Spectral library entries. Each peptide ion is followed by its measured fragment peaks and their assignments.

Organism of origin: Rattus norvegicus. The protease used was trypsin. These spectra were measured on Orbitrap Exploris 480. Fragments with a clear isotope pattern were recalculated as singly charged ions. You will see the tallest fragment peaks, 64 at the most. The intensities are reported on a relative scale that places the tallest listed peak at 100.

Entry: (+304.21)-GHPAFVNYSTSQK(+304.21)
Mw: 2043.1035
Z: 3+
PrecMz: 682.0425
peaks:
  - [110.07, 3, "Imm-H"]
  - [120.08, 5, "Imm-F"]
  - [136.08, 6, "Imm-Y"]
  - [141.10, 3, "internal PA-CO"]
  - [162.43, 1]
  - [163.88, 1]
  - [169.10, 10, "internal PA"]
  - [219.15, 2, "internal FV-CO"]
  - [227.08, 7]
  - [228.62, 2]
  - [230.17, 8]
  - [236.15, 3]
  - [247.14, 2, "internal FV"]
  - [250.12, 3, "internal NY-CO"]
  - [278.11, 3, "internal NY"]
  - [288.17, 3]
  - [305.21, 5, "whole tag"]
  - [316.16, 7, "internal PAF"]
  - [322.24, 2]
  - [323.22, 2]
  - [328.98, 1]
  - [362.23, 5, "b1"]
  - [387.24, 1]
  - [388.29, 4]
  - [400.40, 1]
  - [439.34, 1]
  - [443.27, 2]
  - [443.77, 5]
  - [451.32, 24, "y1"]
  - [457.26, 5, "b6++"]
  - [457.76, 9]
  - [471.30, 12, "a2"]
  - [475.32, 1]
  - [499.29, 93, "b2"]
  - [500.79, 3]
  - [518.51, 2]
  - [548.37, 6]
  - [562.35, 3, "y2-NH3"]
  - [574.38, 2]
  - [579.38, 10, "y2"]
  - [596.35, 19, "b3"]
  - [639.39, 38, "a4"]
  - [666.41, 18, "y3"]
  - [667.38, 2]
  - [667.38, 100, "b4"]
  - [767.46, 16, "y4"]
  - [786.46, 26, "a5"]
  - [790.46, 1]
  - [814.45, 71, "b5"]
  - [816.49, 4]
  - [854.49, 17, "y5"]
  - [913.52, 1, "b6"]
  - [928.52, 1]
  - [946.56, 1]
  - [976.49, 1]
  - [1018.55, 2]
  - [1027.56, 20, "b7"]
  - [1131.59, 4, "y7"]
  - [1191.63, 8]
  - [1208.73, 5]
  - [1363.85, 17]
  - [1422.59, 1]
  - [1767.31, 1]
  - [2055.89, 1]
Estimated probability: 0.99

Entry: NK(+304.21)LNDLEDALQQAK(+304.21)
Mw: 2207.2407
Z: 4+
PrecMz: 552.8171
peaks:
  - [111.04, 9]
  - [113.06, 7]
  - [120.08, 6]
  - [136.08, 4]
  - [137.06, 3]
  - [151.10, 7]
  - [155.07, 8]
  - [155.08, 4]
  - [175.10, 4]
  - [177.11, 17]
  - [184.70, 3]
  - [194.65, 11]
  - [195.12, 7]
  - [221.14, 4]
  - [227.08, 26]
  - [229.12, 3, "internal DL"]
  - [230.08, 4, "internal ND"]
  - [230.17, 10]
  - [233.18, 4]
  - [239.11, 6]
  - [239.15, 10]
  - [240.10, 6]
  - [242.15, 4, "internal LQ"]
  - [243.12, 4]
  - [243.13, 4, "internal LE"]
  - [283.17, 5]
  - [287.15, 4]
  - [305.21, 25, "whole tag"]
  - [316.11, 5, "internal EDA"]
  - [316.71, 9]
  - [320.22, 6]
  - [321.21, 8]
  - [323.22, 7]
  - [327.20, 3]
  - [331.17, 4]
  - [343.16, 15, "internal LND"]
  - [358.16, 5, "internal DLE"]
  - [388.29, 21]
  - [445.25, 8, "b5++"]
  - [446.79, 5]
  - [451.32, 100, "y1"]
  - [473.19, 5, "internal DLED"]
  - [519.36, 3, "a2"]
  - [520.34, 3]
  - [522.36, 67, "y2"]
  - [547.35, 25, "b2"]
  - [548.33, 7]
  - [557.32, 3, "b7-H2O++"]
  - [564.40, 5]
  - [566.32, 6, "b7++"]
  - [566.81, 3]
  - [633.39, 11, "y3-NH3"]
  - [642.58, 3]
  - [650.41, 24, "y3"]
  - [659.84, 5]
  - [660.43, 8, "b3"]
  - [661.42, 5]
  - [761.45, 10, "y4-NH3"]
  - [774.47, 4, "b4"]
  - [775.46, 5, "internal K(+304.21)LND"]
  - [872.48, 3, "b5-NH3"]
  - [968.49, 3]
  - [1246.66, 10, "b8"]
  - [1677.25, 4]
Estimated probability: 0.99